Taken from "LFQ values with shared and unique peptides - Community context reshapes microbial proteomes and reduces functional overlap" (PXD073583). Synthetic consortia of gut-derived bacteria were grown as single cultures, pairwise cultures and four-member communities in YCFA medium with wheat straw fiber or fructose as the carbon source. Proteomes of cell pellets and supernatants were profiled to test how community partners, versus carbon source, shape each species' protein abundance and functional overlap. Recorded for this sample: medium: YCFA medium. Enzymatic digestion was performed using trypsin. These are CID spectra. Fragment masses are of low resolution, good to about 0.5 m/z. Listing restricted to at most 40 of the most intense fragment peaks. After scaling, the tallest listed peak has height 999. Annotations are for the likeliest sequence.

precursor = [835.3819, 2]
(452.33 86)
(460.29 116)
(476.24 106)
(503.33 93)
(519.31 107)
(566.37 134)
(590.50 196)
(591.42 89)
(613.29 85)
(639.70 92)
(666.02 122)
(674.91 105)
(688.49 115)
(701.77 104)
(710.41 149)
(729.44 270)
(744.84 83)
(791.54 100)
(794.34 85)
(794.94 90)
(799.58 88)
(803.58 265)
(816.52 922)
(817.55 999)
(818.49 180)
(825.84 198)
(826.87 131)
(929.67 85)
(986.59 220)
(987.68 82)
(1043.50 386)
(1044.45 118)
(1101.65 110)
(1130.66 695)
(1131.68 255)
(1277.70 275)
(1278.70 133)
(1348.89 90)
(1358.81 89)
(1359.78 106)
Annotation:
  452.33 y4
  566.37 y5
  729.44 y6
  816.52 y7
  929.67 y8
  986.59 y9
  1043.50 y10
  1130.66 y11
  1277.70 y12
  674.91 y13^2
  710.41 y14^2
  987.68 y9+i
  1044.45 y10+i
  1131.68 y11+i
  1278.70 y12+i
Peptide matches: {"YSAAM(ox)SGGLSYNYAAK": 0.99}
Modified residues: oxidation on M5; Precursor error: +2.3 ppm; Explained intensity: 50%; Backbone bonds with an ion: 11 of 15; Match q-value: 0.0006; Protein match: Glucose-6-phosphate isomerase (pgi, A0A1M5WR47); Location: 41-56; Measured neutral mass: 1668.749 Da; Residues whose order the peaks leave open: Y1-S2, Y13-K16